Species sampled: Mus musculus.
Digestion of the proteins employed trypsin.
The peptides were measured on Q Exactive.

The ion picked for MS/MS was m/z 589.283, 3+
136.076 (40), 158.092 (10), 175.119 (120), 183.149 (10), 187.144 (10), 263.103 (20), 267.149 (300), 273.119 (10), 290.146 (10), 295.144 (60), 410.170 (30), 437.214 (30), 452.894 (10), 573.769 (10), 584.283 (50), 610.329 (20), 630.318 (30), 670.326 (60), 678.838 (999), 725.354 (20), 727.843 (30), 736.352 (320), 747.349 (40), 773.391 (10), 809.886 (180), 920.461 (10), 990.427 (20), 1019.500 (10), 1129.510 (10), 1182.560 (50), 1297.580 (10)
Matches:
* FFDPLRNEYFFDR - 99%
Calculated monoisotopic mass: 1764.8260 Da
Explained intensity: 98%
Backbone bonds with an ion: 11 of 12
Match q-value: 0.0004
Organism: Mus musculus
Precursor neutral mass: 1764.827 Da
Residues the ladder does not order: N7-E8
Interpreted peaks:
ion	m/z
y10++	678.838
y11++	736.352
a2+	267.149
y12++	809.886
y1+	175.119
b2+	295.144
y10-NH3++	670.326
y4+	584.283
b9+	1182.560
immonium Y	136.076
y5+	747.349
b3+	410.170
y3+	437.214
y9++	630.318
y11-NH3++	727.843
internal FD	263.103
internal PLRNE	610.329
y7+	990.427
y1-NH3+	158.092
y2-NH3+	273.119
y2+	290.146
y10+++	452.894
y8++	573.769
internal PLRNEY	773.391
b8+	1019.500
y8-NH3+	1129.510